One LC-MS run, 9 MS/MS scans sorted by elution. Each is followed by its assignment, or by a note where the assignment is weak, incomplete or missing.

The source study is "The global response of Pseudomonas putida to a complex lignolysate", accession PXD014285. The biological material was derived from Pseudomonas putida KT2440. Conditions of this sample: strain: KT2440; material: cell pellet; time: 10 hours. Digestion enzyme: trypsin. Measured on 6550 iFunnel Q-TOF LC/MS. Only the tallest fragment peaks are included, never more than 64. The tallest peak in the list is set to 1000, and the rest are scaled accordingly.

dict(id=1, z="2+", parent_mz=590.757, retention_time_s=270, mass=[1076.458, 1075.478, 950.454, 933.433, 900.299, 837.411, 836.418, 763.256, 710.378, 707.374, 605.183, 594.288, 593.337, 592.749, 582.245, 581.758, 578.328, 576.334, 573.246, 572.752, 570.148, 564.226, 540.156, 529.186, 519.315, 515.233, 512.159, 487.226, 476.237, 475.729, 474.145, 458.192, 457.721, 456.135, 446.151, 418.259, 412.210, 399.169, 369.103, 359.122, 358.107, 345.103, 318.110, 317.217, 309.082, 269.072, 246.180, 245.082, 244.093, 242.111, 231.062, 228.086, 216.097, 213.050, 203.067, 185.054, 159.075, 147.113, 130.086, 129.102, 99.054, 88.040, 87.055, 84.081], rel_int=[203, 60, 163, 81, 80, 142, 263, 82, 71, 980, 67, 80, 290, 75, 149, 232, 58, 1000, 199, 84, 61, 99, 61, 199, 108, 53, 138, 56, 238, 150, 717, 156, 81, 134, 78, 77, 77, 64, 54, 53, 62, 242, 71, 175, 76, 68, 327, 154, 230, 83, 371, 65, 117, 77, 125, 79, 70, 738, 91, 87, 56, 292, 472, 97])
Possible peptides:
  DDNEMGTTAVK [almost certain]
Calculated monoisotopic mass: 1179.5078 Da
Matched intensity: 70%
Peaks accounted for:
576.334  y6
707.374  y7
147.113  y1
474.145  b4
87.055  imm. N
231.062  b2
246.180  y2
88.040  a1
836.418  y8
345.103  b3
581.758  precursor-H2O²⁺
244.093  int(NE)
317.217  y3
950.454  y9
475.729  y9²⁺
582.245  precursor-NH3²⁺
456.135  b4-H2O
203.067  a2
216.097  int(NE-CO)
519.315  y5
84.081  imm. K-NH3
130.086  y1-NH3
129.102  y1-H2O
763.256  b7
933.433  y9-NH3
446.151  a4
418.259  y4
213.050  b2-H2O
318.110  int(EMG)
159.075  int(GT)
605.183  b5

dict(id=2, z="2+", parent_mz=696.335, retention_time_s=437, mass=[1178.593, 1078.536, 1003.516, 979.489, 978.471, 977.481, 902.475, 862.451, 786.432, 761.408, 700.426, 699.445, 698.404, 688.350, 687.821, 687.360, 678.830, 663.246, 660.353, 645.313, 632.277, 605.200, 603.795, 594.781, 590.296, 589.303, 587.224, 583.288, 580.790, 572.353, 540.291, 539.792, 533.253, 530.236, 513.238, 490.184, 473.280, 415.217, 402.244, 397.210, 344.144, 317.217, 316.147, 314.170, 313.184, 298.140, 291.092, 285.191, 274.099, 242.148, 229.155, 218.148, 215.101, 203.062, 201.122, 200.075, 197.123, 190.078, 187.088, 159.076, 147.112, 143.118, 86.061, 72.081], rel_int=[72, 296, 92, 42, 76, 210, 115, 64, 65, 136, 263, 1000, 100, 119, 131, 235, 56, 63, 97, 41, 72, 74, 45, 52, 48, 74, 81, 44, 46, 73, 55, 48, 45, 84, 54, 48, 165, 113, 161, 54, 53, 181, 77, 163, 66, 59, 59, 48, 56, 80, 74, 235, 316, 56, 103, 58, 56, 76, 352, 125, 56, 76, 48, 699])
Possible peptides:
  VDVTDTTDEVVAK [highly likely]
Calculated monoisotopic mass: 1390.6828 Da
Matched intensity: 40%
Protein match: Surface adhesion protein (PP_0168, Q88RG2)
Peaks accounted for:
72.081  imm. V
215.101  b2
1078.536  y10
218.148  y2
977.481  y9
317.217  y3
314.170  b3
761.408  y7
415.217  b4
201.122  y2-NH3
660.353  y6
530.236  b5
316.147  int(DVT)
589.303  y11²⁺
862.451  y8
298.140  int(DVT-H2O)
147.112  y1
397.210  b4-H2O
344.144  int(DEV)
580.790  y11-NH3²⁺

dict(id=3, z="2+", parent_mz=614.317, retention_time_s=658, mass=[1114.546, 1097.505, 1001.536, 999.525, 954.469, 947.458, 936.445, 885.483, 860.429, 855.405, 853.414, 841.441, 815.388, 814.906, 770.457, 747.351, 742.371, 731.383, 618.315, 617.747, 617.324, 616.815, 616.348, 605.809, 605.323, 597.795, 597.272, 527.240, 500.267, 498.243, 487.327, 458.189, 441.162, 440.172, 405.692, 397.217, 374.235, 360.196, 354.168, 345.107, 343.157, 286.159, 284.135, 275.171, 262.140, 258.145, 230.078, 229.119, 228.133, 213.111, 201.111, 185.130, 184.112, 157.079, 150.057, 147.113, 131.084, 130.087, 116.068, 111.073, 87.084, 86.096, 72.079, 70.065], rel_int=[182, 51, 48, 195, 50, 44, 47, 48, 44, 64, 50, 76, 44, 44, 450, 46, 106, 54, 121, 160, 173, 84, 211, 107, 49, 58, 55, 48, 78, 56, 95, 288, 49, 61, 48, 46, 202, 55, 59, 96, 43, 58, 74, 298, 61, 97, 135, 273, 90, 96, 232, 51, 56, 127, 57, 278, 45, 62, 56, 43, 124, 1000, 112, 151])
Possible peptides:
  IDNDPWLVQK [almost certain]
Calculated monoisotopic mass: 1226.6295 Da
Matched intensity: 60%
Protein match: Elongation factor P (efp, Q88LS0)
Peaks accounted for:
86.096  imm. L/I
770.457  y6
275.171  y2
458.189  b4
147.113  y1
229.119  b2
374.235  y3
999.525  y8
1114.546  y9
70.065  imm. P
230.078  int(DN)
72.079  imm. V
605.809  precursor-NH3²⁺
258.145  y2-NH3
345.107  int(DND)
487.327  y4
228.133  int(VQ)
500.267  y8²⁺
130.087  y1-NH3
440.172  b4-H2O
605.323  precursor-H2O²⁺
441.162  b4-NH3
885.483  y7
936.445  b8-NH3
343.157  b3

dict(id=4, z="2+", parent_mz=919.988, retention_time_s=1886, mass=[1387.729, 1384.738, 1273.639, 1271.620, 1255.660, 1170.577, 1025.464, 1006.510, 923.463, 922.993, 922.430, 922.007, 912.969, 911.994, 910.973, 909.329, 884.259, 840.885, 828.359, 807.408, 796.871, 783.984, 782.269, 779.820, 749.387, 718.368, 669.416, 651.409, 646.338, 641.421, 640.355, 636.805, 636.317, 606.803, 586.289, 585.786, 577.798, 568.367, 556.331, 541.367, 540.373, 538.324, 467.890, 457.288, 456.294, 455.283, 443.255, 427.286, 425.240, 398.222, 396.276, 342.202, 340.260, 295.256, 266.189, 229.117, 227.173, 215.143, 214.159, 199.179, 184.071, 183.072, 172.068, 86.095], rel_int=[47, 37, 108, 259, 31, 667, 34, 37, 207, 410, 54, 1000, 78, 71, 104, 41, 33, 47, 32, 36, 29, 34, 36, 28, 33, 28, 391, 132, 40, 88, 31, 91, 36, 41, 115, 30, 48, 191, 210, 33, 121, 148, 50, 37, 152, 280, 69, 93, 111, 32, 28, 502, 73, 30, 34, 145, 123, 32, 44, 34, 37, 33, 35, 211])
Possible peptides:
  LIDLLTPGNANAEEQLK [highly likely]
Calculated monoisotopic mass: 1837.9785 Da
Matched intensity: 42%
Protein match: Potassium binding protein Kbp (ygaU, Q88R76)
Peaks accounted for:
1170.577  y11
342.202  b3
669.416  b6
455.283  b4
1271.620  y12
86.095  imm. L/I
568.367  b5
651.409  b6-H2O
227.173  b2
540.373  a5
641.421  a6
646.338  y5
636.317  y12²⁺
199.179  a2
749.387  y14²⁺
585.786  y11²⁺

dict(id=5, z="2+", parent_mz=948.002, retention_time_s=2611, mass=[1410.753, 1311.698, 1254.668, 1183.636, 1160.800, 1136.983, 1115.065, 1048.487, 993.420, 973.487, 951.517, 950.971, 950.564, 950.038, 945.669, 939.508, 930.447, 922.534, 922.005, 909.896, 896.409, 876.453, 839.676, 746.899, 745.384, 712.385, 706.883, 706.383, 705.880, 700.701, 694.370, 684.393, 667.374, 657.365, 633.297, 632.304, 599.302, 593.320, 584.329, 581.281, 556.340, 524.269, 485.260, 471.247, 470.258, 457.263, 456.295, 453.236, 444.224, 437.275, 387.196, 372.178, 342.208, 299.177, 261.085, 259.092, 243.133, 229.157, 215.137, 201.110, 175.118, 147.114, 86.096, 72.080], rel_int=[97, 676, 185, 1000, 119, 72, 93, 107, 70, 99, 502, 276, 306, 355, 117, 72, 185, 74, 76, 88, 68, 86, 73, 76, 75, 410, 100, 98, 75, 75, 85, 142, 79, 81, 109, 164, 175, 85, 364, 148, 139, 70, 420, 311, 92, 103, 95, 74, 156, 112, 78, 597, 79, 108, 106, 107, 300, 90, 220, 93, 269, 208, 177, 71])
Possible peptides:
  IEELVGAPIDIISTGPDR [almost certain]
Calculated monoisotopic mass: 1894.0048 Da
Matched intensity: 58%
Protein match: Adenylosuccinate synthetase (purA, Q88DD8)
Peaks accounted for:
1183.636  y11
1311.698  y13
372.178  b3
485.260  b4
712.385  b7
584.329  b5
471.247  int(EELV)
243.133  b2
175.118  y1
215.137  a2
1254.668  y12
86.096  imm. L/I
632.304  y6
444.224  y4
684.393  a7
259.092  int(EE)
457.263  a4
706.883  y14²⁺ iso2
973.487  y9
706.383  y14²⁺ iso1
1410.753  y14
694.370  b7-H2O
387.196  y3
705.880  y14²⁺
745.384  y7
922.534  b9
939.508  precursor-NH3²⁺
72.080  imm. V

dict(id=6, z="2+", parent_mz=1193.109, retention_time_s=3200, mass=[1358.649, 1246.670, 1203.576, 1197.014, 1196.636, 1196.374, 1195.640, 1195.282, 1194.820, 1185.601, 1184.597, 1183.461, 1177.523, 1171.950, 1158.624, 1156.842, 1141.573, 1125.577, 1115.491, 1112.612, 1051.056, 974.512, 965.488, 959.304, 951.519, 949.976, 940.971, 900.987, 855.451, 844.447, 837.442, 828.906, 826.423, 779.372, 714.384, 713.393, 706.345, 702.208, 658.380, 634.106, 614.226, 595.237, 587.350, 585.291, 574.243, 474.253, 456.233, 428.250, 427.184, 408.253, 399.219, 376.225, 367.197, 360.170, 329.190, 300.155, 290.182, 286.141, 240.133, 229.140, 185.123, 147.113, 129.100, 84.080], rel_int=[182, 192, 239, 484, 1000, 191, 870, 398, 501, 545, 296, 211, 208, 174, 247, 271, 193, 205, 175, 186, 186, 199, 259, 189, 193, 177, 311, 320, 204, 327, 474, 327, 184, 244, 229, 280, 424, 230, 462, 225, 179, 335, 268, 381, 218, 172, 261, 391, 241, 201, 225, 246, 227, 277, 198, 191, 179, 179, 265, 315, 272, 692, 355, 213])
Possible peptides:
  VGEGIEKPVDDFAAEVAAQVAAAK [highly likely]
Calculated monoisotopic mass: 2384.2224 Da
Matched intensity: 29%
Protein match: Elongation factor Ts (tsf, Q88MH9)
Peaks accounted for:
147.113  y1
658.380  y7
706.345  b14-NH3²⁺
428.250  int(GIEK)
585.291  b6
828.906  b16²⁺
900.987  y18²⁺
1184.597  precursor-NH3²⁺
713.393  b7
587.350  y6
965.488  y19²⁺
779.372  b15²⁺
427.184  int(PVDD)
84.080  imm. K-NH3
1246.670  y13
300.155  int(EGI)
286.141  b3

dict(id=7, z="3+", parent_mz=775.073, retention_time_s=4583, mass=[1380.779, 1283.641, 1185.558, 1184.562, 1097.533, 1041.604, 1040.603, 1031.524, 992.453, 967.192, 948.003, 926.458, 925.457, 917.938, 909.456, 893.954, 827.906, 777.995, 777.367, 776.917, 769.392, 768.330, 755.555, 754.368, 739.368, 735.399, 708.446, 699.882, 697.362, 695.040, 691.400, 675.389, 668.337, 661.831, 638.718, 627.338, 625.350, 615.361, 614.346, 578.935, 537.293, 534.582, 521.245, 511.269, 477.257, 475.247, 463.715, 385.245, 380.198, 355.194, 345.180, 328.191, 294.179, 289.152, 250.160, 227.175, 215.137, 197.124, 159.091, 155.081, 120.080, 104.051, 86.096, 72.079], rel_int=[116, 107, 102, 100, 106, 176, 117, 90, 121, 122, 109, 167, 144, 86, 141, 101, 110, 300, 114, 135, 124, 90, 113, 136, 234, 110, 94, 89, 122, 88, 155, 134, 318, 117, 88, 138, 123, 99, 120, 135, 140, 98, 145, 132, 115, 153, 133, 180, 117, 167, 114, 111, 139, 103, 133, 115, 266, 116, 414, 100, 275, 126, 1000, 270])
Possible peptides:
  ILASGLSVGELVSTAWASASTFR [highly likely]
Calculated monoisotopic mass: 2322.2220 Da
Matched intensity: 42%
Protein match: Catalase-peroxidase (katG, Q88GQ0)
Peaks accounted for:
86.096  imm. L/I
159.091  imm. W
668.337  y6
120.080  imm. F
72.079  imm. V
739.368  y7
385.245  b4
926.458  y8 iso1
925.457  y8
754.368  y14-H2O²⁺
769.392  precursor-NH3³⁺
1040.603  b11
1380.779  b15-H2O
227.175  b2
345.180  int(SGLS)
1283.641  y12
1097.533  y10
1185.558  y11 iso1
1184.562  y11

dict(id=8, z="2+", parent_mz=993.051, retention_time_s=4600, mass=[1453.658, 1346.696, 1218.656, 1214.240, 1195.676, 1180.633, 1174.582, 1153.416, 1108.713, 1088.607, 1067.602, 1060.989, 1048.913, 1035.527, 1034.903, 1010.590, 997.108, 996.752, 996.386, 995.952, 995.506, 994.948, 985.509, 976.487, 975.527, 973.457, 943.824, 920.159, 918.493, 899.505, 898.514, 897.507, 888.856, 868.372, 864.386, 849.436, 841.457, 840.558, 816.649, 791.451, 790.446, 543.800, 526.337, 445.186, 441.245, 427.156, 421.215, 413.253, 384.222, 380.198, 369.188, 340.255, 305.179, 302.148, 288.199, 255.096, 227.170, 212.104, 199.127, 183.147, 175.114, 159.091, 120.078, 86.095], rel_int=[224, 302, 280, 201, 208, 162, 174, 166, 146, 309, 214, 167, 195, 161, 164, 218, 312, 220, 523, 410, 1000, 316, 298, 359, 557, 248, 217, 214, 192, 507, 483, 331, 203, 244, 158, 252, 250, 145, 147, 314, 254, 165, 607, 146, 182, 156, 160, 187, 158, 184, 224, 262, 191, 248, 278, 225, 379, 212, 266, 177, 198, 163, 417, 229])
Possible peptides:
  ILWLLEEIGQPYEIIR [almost certain]
Calculated monoisotopic mass: 1984.1033 Da
Matched intensity: 24%
Protein match: Glutathione S-transferase family protein (PP_2474, Q88K19)
Peaks accounted for:
526.337  b4
975.527  y8
897.507  b7
1088.607  y9
1346.696  y11
288.199  y2
790.446  y6
86.095  imm. L/I
1010.590  b8
1067.602  b9
1195.676  b10
918.493  y7
413.253  b3
159.091  imm. W

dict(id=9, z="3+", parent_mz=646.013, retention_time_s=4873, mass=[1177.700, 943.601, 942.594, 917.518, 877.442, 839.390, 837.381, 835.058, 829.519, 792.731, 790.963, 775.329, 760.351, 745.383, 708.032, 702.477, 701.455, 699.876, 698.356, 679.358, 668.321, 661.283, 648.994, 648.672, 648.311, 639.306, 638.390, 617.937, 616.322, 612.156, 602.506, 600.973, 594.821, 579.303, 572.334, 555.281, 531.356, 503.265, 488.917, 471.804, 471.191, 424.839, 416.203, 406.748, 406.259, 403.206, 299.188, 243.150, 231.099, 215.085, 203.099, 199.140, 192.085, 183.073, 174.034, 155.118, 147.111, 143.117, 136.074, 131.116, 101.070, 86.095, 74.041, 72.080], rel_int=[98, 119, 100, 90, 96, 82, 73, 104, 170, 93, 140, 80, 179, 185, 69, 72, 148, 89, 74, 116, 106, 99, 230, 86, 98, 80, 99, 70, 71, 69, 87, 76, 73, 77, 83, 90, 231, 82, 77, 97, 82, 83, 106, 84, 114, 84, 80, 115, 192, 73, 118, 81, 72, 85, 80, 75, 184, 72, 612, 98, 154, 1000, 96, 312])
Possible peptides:
  TEMDAIVAYLQGLGTIIK [less likely]
  TEMDALVAYLQGLGTIIK [less likely]
  TEMDALVAYLQGLGTLIK [less likely]
  TEMDALVAYLQVLGTAIK [less likely]
Peaks accounted for, taking the likeliest candidate:
86.095  imm. L/I
136.074  imm. Y
72.080  imm. V
531.356  y5
231.099  b2
147.111  y1
760.351  b7
829.519  y8
101.070  imm. Q
701.455  y7
943.601  y9 iso1
203.099  a2
406.259  y8-H2O²⁺
942.594  y9
638.390  y12²⁺
661.283  b6
471.804  y9²⁺
406.748  y8-NH3²⁺